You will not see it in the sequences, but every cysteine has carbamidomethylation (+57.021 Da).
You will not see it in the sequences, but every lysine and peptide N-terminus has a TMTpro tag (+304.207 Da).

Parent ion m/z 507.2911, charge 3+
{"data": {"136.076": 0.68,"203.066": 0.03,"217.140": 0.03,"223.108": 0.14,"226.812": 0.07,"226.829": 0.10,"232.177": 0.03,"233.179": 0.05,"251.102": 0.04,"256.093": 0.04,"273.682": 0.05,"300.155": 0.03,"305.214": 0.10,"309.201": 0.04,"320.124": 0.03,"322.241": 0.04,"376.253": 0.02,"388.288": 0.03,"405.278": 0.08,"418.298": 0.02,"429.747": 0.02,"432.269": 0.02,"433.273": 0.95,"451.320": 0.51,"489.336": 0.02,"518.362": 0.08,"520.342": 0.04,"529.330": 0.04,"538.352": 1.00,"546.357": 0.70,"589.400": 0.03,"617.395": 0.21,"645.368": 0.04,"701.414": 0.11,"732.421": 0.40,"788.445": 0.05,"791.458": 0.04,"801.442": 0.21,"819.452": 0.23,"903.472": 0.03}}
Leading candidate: QLADSYSK (confident)
Monoisotopic mass: 1518.8539 Da | Backbone bonds with an ion: 7 of 7 | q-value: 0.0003 | Neutral mass: 1518.851 Da | Order taken from the database: none
Ion assignments: 136.076 -> immonium Y | 203.066 -> internal-DS | 223.108 -> internal-SY-CO | 251.102 -> internal-SY | 300.155 -> internal-LAD | 305.214 -> tag ion | 405.278 -> a1 | 433.273 -> b1 | 451.320 -> y1 | 518.362 -> a2 | 520.342 -> y2-H2O | 529.330 -> b2-NH3 | 538.352 -> y2 | 546.357 -> b2 | 589.400 -> a3 | 617.395 -> b3 | 701.414 -> y3 | 732.421 -> b4 | 788.445 -> y4 | 791.458 -> a5 | 801.442 -> b5-H2O | 819.452 -> b5 | 903.472 -> y5

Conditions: For digestion, trypsin was used. Spectra were acquired on Orbitrap Fusion Lumos.